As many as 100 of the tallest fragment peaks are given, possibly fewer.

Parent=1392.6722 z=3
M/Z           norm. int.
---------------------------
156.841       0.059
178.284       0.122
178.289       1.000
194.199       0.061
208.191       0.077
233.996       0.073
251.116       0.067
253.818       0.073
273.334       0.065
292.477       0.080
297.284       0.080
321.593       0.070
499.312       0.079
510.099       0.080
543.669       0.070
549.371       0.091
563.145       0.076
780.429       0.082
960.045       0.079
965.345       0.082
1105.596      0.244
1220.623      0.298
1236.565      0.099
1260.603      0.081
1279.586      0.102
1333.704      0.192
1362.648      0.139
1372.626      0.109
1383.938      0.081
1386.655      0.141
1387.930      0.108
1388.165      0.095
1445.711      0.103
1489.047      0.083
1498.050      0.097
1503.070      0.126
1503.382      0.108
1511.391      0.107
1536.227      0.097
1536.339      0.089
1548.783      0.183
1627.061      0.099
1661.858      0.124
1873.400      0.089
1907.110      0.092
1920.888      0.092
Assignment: SYPQHTIITEESGELEGTDQDVQWVIDPLDGTTNFIK [low]
What each peak is: {"y7": 780.429, "y10": 1105.596, "y11": 1220.623, "b23²⁺": 1279.586, "y12": 1333.704, "b24²⁺": 1372.626, "b12": 1386.655, "b27²⁺": 1536.227}

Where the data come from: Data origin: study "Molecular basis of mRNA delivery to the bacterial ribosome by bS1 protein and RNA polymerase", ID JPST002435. The analysed material came from Escherichia coli. Sample conditions: fraction: peptide SEC fraction 5. The proteins underwent trypsin digestion. The peptide ions were fragmented by HCD; the mass spectrometer was Orbitrap Fusion Lumos.